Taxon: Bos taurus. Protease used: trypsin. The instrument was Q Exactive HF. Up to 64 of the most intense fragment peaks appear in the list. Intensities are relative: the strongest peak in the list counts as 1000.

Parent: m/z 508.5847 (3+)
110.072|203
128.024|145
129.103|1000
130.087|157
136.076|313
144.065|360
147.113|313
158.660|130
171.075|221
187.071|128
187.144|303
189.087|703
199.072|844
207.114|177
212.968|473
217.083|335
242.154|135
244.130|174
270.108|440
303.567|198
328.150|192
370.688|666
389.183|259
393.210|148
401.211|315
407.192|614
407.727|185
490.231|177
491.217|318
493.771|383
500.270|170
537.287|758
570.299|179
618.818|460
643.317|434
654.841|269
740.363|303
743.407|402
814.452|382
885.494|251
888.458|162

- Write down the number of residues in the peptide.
  The peptide has 16 residues.

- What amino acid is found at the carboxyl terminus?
  K, lysine.

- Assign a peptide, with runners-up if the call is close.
  DTAYSTAAGGRPGATK
ID confidence: very high, 99%

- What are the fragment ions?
  y1-H2O = 129.103, y1-NH3 = 130.087, imm(Y) = 136.076, y1 = 147.113, a2 = 189.087, b2-H2O = 199.072, b2 = 217.083, internal-TAA = 244.130, b3-H2O = 270.108, y9 2+ = 407.727, y11 2+ = 493.771, y12 2+ = 537.287, y13 2+ = 618.818, y8 = 743.407, y9 = 814.452, y10 = 885.494